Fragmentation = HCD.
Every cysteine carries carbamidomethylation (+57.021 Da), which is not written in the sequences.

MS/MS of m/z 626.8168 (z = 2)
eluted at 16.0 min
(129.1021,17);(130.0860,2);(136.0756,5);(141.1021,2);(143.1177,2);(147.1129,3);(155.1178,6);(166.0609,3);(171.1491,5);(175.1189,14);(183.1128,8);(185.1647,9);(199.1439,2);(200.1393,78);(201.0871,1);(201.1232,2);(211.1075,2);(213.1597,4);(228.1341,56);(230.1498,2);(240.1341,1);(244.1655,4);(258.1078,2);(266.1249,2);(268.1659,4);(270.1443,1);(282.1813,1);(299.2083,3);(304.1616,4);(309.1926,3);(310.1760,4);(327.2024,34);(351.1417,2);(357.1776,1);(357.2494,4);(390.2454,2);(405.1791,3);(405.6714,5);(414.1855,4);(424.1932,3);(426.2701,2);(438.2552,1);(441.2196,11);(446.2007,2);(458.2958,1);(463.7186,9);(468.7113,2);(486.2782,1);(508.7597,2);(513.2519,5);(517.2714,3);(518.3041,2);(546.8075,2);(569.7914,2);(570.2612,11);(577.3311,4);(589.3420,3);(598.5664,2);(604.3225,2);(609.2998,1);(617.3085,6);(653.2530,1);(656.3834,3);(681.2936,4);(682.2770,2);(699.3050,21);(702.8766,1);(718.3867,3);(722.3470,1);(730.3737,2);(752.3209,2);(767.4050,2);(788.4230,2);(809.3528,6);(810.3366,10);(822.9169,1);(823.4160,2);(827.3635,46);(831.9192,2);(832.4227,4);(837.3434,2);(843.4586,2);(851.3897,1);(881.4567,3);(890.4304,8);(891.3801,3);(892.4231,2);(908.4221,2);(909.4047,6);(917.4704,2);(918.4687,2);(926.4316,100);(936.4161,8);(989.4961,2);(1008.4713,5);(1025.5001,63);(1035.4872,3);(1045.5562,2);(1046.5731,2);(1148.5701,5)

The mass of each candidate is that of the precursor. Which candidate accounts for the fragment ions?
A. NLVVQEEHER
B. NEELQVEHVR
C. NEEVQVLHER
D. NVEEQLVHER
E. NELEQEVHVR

Candidate A.

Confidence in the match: 99%
Assignments: 171.15 = internal VV-CO; 175.12 = y1; 185.16 = internal LV-CO; 199.14 = internal VV; 200.14 = a2; 211.11 = b2-NH3; 213.16 = internal LV; 228.13 = b2; 258.11 = internal QE; 299.21 = a3; 304.16 = y2; 309.19 = b3-H2O; 310.18 = b3-NH3; 327.20 = b3; 357.18 = internal VQE; 405.18 = y6-H2O++; 405.67 = y6-NH3++; 414.19 = y6++; 424.19 = y3-NH3; 426.27 = b4; 441.22 = y3; 463.72 = y7++; 513.25 = y8++; 569.79 = y9++; 570.26 = y4; 681.29 = y5-H2O; 682.28 = y5-NH3; 699.31 = y5; 809.35 = y6-H2O; 810.34 = y6-NH3; 827.36 = y6; 908.42 = y7-H2O; 909.40 = y7-NH3; 926.43 = y7; 1008.47 = y8-NH3; 1025.50 = y8